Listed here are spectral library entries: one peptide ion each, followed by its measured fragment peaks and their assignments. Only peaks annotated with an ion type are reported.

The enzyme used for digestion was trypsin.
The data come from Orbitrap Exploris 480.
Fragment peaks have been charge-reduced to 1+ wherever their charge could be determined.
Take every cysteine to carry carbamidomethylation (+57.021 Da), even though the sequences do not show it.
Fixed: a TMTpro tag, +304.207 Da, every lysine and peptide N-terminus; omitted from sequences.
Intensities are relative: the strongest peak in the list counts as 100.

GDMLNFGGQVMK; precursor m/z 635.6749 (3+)
120.080: 93 [immonium F]
186.087: 14 [internal-GQ]
205.097: 9 [internal-FG]
228.134: 6 [internal-LN]
234.123: 7 [internal-NF-CO]
243.108: 9 [internal-GGQ]
262.118: 12 [internal-NF]
305.214: 16 [tag ion]
362.236: 6 [b1]
451.319: 80 [y1]
477.261: 26 [b2]
582.359: 100 [y2]
608.301: 86 [b3]
681.428: 37 [y3]
693.390: 4 [a4]
721.386: 68 [b4]
807.432: 9 [a5]
835.428: 96 [b5]
866.510: 4 [y5]
982.498: 5 [b6]
983.498: 5 [b6 isotope]
Assignment confidence: 0.90

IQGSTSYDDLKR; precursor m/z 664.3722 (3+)
136.075: 9 [immonium Y]
175.118: 16 [y1]
305.213: 15 [tag ion]
390.303: 10 [a1]
418.298: 22 [b1]
546.357: 8 [b2]
603.377: 2 [b3]
690.408: 2 [b4]
720.504: 21 [y3]
835.530: 30 [y4]
878.489: 3 [b6]
908.989: 5 [b11^2]
1156.572: 5 [b8]
1200.652: 8 [y7]
1271.601: 10 [b9]
1301.694: 2 [y8]
1388.732: 5 [y9]
1445.750: 10 [y10]
1556.786: 10 [y11-NH3]
1573.808: 11 [y11]
1991.101: 100 [p]
Assignment confidence: 0.99

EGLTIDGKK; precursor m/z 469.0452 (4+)
305.214: 66 [tag ion]
434.259: 13 [b1]
451.319: 73 [y1]
491.277: 89 [b2]
519.333: 5 [y4-H2O^2]
576.366: 30 [a3]
584.880: 5 [y5^2]
604.360: 58 [b3]
687.398: 46 [b4-H2O]
705.409: 35 [b4]
940.641: 61 [y3]
1055.667: 100 [y4]
Assignment confidence: 0.99